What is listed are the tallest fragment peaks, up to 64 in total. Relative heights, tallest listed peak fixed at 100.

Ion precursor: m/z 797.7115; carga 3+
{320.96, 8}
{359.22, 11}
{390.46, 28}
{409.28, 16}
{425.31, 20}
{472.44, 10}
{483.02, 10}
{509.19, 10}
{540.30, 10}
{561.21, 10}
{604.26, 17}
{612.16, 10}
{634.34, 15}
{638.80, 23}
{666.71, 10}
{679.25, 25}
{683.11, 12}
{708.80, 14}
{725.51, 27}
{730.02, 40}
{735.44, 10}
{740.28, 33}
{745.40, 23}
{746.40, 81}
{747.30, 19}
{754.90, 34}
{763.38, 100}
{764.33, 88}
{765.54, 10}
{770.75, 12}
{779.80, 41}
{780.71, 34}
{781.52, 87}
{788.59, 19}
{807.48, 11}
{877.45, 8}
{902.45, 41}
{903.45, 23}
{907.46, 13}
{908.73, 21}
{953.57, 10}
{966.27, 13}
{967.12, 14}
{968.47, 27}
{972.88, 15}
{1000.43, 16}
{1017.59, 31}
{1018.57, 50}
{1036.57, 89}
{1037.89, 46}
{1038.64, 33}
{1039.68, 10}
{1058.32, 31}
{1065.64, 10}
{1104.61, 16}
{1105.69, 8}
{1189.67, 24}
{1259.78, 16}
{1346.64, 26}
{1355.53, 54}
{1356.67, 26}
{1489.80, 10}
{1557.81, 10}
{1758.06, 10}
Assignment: KKPAPDAQAEPGPSDGGGEPDGSAR
Estimated probability: 0.90
Mods: none | Calculated monoisotopic mass: 2390.1098 Da | Precursor error: +1.2 ppm | Explained intensity: 29% | Observed mass: 2390.113 Da | Order not fixed by the main ion series: K1-A4, P5-A9, P11-P13, G18-D21, G22-R25
Interpreted peaks: 390.46 -> y4; 425.31 -> b4; 509.19 -> y11^2; 745.40 -> b15^2; 788.59 -> y8; 902.45 -> y10; 903.45 -> y10 isotope; 907.46 -> b9; 1000.43 -> y11-17; 1017.59 -> y11; 1018.57 -> b10-18; 1036.57 -> b10; 1104.61 -> y12; 1355.53 -> y15; 1356.67 -> y15 isotope; 1489.80 -> b15

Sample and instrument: Cleaved with trypsin. Mass spectrometer: LTQ Orbitrap Elite. Fragment tolerance: 0.5 m/z.